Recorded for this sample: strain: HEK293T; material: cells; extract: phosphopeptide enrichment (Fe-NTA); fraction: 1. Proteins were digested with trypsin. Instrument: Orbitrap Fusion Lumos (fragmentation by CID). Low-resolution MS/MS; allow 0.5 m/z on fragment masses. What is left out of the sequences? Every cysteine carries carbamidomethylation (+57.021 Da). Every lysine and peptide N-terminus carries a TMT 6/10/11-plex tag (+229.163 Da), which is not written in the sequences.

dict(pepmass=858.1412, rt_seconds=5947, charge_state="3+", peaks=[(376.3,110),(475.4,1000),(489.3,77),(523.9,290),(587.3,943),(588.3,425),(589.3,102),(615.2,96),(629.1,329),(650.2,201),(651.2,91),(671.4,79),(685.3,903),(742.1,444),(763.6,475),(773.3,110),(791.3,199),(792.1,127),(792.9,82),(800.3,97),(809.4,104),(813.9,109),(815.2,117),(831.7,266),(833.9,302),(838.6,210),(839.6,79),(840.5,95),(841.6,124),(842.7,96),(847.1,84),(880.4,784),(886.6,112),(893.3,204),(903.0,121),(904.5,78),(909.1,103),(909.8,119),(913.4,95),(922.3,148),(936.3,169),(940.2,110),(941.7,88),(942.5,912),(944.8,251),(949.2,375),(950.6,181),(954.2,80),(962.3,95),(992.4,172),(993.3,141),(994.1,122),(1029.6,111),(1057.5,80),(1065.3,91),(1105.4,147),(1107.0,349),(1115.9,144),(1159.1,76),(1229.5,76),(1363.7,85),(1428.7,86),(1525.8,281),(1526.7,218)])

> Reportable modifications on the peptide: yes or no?
Yes. Modification list: phosphorylation on S5.

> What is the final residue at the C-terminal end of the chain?
It is arginine (R).

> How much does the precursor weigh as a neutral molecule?
Applying (m/z − 1.00728) × 3 yields 2571.402 Da.

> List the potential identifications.
KPPVS[Phospho]PPLLLVQDSETTGR
Est. probability: 0.99
Competing matches: -

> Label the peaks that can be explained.
b5-H3PO4²⁺ = 475.4, b6-H3PO4²⁺ = 523.9, b1 = 587.3, b1 iso1 = 588.3, b8-H3PO4²⁺ = 629.1, y6 = 650.2, y6 iso1 = 651.2, b9-H3PO4²⁺ = 685.3, b10-H3PO4²⁺ = 742.1, y14²⁺ = 763.6, b10²⁺ or b11-H3PO4²⁺ = 791.3, b11²⁺ = 840.5, y15²⁺ = 847.1, b4 = 880.4, y8 = 893.3, b12²⁺ = 904.5, b13²⁺ = 962.3, y9 = 992.4, b5-H2O = 1029.6, y10 = 1105.4, y13 = 1428.7, y14 = 1525.8, y14 iso1 = 1526.7